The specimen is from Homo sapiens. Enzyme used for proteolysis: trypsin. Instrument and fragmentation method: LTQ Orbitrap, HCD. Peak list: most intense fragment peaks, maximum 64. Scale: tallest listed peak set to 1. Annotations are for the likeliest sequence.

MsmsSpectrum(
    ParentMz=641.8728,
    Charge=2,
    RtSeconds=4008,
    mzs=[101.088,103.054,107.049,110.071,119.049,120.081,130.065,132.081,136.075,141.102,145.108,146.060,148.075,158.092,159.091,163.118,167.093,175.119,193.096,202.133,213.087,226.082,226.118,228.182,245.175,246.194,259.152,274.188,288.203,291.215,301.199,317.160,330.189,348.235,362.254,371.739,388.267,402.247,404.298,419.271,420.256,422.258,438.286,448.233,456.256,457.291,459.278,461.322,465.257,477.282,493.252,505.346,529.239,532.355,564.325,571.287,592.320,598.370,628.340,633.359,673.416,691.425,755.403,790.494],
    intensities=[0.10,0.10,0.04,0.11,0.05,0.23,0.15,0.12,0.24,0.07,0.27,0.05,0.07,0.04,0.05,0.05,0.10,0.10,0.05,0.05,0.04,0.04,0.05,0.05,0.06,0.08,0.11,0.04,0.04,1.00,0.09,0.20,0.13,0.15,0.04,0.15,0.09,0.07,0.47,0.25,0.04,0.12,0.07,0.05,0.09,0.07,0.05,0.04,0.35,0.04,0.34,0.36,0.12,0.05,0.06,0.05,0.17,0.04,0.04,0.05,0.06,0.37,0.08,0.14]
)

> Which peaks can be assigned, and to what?
136.075 [immonium Y] | 145.108 [cleaved tag] | 159.091 [immonium W] | 259.152 [b1] | 274.188 [y1-NH3] | 291.215 [y1] | 330.189 [b2] | 404.298 [y2] | 465.257 [a3] | 477.282 [y6²⁺] | 493.252 [b3] | 505.346 [y3] | 564.325 [a4] | 592.320 [b4] | 633.359 [precursor-NH3²⁺] | 673.416 [y4-H2O] | 691.425 [y4] | 790.494 [y5]

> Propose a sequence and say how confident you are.
(+144.10)-NAYVWTLK(+144.10), probability 99%

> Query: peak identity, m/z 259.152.
m/z 259.152 is labelled b1, which refers to the first residue (N), charge 1+.

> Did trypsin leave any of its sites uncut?
It has none.

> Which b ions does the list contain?
b1, b2, b3 and b4.

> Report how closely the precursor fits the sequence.
The theoretical m/z is 641.8735, which gives an error of -1.1 ppm.